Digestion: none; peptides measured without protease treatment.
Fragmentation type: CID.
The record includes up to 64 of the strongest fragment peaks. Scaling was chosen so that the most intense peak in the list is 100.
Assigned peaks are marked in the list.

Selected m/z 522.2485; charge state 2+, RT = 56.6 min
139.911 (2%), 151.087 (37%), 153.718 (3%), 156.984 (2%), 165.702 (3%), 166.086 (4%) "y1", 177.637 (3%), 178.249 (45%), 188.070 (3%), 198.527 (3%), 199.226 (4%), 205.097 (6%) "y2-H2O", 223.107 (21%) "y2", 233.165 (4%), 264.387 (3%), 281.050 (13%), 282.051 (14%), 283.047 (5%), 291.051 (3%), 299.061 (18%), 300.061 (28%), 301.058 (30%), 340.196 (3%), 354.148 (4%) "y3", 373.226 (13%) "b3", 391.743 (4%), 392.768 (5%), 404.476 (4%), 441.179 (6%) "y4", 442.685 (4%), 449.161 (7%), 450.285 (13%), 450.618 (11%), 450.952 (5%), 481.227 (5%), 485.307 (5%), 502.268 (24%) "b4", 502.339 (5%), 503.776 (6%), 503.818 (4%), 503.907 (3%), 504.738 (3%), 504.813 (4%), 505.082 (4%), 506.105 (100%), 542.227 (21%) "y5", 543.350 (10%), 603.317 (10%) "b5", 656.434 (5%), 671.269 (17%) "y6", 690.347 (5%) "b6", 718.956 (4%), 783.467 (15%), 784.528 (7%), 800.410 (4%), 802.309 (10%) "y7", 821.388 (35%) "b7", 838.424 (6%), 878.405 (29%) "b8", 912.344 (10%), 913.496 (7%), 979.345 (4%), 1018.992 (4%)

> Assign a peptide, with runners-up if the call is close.
KLMETSMGF (high)
Further peaks fit a co-eluting peptide: FLKIKPVSL [z=2] - 502.339: b4, 543.350: y5, 656.434: y6, 784.528: y7